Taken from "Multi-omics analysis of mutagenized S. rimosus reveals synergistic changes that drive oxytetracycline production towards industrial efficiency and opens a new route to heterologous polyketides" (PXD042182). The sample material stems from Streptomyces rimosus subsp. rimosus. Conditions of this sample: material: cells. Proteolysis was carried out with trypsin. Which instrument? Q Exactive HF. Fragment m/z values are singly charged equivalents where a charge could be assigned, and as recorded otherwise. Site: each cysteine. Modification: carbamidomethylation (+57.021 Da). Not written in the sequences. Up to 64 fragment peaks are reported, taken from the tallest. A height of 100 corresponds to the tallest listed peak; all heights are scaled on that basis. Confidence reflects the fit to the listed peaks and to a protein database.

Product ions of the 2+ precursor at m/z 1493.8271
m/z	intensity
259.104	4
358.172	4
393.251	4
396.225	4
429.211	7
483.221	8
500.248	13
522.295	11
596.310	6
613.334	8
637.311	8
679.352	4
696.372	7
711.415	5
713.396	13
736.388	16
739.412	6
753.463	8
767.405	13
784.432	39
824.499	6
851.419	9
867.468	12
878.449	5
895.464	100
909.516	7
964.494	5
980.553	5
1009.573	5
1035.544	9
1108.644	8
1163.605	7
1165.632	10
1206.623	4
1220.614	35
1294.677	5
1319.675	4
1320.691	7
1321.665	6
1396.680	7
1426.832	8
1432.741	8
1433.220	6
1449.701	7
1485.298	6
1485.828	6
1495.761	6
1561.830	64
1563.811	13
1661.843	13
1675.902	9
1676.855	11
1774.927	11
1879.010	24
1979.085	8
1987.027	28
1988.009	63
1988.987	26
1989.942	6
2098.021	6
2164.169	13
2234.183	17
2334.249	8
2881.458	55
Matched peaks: 396.225 [b4-17]; 711.415 [y7]; 753.463 [b7]; 824.499 [b8]; 909.516 [y9]; 980.553 [y10]; 1009.573 [b10]; 1108.644 [b11]; 1165.632 [y12]; 1294.677 [y13]; 1485.298 [parent-17^2+]; 1561.830 [y16]; 2234.183 [y23]
Sequence: KGNILQVAGQVGFLPAVEGQAPTPAGPTLR [probable, 90%]
Mass error: -0.1 ppm | Share of listed intensity explained: 17% | Backbone bonds with an ion: 10 of 29 | Protein's organism: Streptomyces rimosus